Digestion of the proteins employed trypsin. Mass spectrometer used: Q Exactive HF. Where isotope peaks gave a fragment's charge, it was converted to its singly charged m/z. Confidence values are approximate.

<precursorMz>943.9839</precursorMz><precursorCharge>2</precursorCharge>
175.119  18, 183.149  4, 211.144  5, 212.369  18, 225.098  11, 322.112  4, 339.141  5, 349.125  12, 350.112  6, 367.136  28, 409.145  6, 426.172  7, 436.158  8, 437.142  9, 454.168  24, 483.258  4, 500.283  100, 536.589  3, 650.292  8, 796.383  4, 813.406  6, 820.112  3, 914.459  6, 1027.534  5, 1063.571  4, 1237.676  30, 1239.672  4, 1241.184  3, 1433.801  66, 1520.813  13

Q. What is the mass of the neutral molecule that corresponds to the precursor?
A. Using (m/z − 1.00728) × 2, the mass is 1885.953 Da.

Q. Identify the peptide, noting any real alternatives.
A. DNHSPVPIITPTDPIDR
Match probability: 0.99

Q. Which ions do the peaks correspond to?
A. y4 (500.28), y13 (1433.80), y11 (1237.68), b3 (367.14), b4 (454.17), y1 (175.12), b3-H2O (349.13), int HS (225.10), b4-NH3 (437.14), b6 (650.29), b4-H2O (436.16), a4 (426.17), b3-NH3 (350.11), y7 (813.41), y8 (914.46), a3 (339.14), int PI (211.14), y9 (1027.53), y4-NH3 (483.26), int PI-CO (183.15), y7-NH3 (796.38)

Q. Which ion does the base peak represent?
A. Ion: y4. m/z: 500.283. Corresponds to the last 4 residues (PIDR), charge 1+.